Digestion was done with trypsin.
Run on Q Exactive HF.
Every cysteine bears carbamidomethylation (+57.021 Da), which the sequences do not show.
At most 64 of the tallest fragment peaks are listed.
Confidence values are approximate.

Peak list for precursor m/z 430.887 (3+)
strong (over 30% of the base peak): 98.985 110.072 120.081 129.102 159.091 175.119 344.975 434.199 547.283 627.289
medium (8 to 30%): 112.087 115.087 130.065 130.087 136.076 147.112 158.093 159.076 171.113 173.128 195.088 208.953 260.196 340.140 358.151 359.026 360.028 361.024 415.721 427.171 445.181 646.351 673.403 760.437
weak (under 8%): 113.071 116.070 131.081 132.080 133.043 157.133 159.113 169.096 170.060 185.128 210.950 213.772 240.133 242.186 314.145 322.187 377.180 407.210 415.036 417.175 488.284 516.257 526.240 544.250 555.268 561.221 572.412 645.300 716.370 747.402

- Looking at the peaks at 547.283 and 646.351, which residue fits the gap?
  The interval measures 99.068 and matches valine (V), residue mass 99.068.

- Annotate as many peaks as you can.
  175.12 y1; 377.18 y3; 434.20 y4; 547.28 y5; 646.35 y6; 747.40 y7; 195.09 b2; 358.15 b3; 445.18 b4; 544.25 b5; 645.30 b6; 158.09 y1-NH3; 417.18 y4-NH3; 340.14 b3-H2O; 427.17 b4-H2O; 526.24 b5-H2O; 627.29 b6-H2O; 314.15 b6-H2O++; 516.26 a5; 171.11 internal LG; 110.07 imm(H); 112.09 imm(R-NH3); 136.08 imm(Y)

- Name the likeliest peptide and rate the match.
  1. HGYSVTVLGSDR 99%